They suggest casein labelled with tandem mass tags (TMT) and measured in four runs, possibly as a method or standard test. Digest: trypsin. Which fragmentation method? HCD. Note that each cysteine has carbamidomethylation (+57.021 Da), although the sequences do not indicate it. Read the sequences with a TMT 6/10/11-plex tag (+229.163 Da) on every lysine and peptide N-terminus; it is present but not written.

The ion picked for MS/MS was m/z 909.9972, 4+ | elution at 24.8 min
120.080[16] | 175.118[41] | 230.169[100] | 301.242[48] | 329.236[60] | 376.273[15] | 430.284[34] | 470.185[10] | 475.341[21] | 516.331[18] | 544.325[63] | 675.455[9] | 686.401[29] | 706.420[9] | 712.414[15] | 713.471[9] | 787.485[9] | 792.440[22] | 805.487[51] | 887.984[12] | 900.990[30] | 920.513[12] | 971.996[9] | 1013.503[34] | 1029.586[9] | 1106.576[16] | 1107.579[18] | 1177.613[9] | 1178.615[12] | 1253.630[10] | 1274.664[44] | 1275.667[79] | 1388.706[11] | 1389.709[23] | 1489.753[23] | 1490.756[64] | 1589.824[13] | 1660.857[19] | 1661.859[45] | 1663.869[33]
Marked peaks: immonium F at 120.080 | cleaved tag at 230.169 | y1 at 376.273 | y2 at 475.341 | y4 at 675.455 | b8++ at 686.401 | b10++ at 792.440 | b13++ at 971.996
Top candidate: EPPSFVQKPDPM(+15.99)DVLTGSNVTFTSIVK, probability 0.60; alternatively something else, probability 0.40
Precursor neutral mass: 3635.960 Da